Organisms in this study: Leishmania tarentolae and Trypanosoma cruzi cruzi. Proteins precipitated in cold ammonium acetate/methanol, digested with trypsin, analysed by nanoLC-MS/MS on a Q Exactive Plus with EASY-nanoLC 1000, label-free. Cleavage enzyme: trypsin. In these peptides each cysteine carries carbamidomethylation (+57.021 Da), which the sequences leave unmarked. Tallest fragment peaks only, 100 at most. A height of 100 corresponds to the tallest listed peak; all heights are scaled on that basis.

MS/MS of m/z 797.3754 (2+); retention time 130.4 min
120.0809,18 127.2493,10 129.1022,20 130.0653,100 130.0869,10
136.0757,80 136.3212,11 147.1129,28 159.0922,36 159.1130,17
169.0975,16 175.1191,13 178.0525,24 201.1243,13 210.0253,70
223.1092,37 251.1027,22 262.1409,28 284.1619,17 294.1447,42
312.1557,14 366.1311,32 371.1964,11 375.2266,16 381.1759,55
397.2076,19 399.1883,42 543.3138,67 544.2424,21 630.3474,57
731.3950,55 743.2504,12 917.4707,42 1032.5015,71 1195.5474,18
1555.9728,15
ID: (pyro)-QTVSYDWTSPALDK
Estimated confidence: 99%
Runners-up: -
Mass error: +0.2 ppm; Explained intensity: 74%; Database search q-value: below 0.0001; Source protein: Uncharacterized protein (LtaPh_2209500, A0A640KGX4); Location: 655-668; Organism: Leishmania tarentolae
Annotated peaks: y1+ at 147.1129, y2+ at 262.1409, y3+ at 375.2266, y5+ at 543.3138, y6+ at 630.3474, y7+ at 731.3950, y8+ at 917.4707, y9+ at 1032.5015, b3+ at 312.1557, b4+ at 399.1883, y1-H2O+ at 129.1022, y1-NH3+ at 130.0869, b3-H2O+ at 294.1447, b4-H2O+ at 381.1759, b5-H2O+ at 544.2424, a3+ at 284.1619, a4+ at 371.1964, PA internal at 169.0975, TV internal at 201.1243, SY-CO internal at 223.1092, SY internal at 251.1027, SYD internal at 366.1311, PALD internal at 397.2076, imm(Y) at 136.0757, imm(W) at 159.0922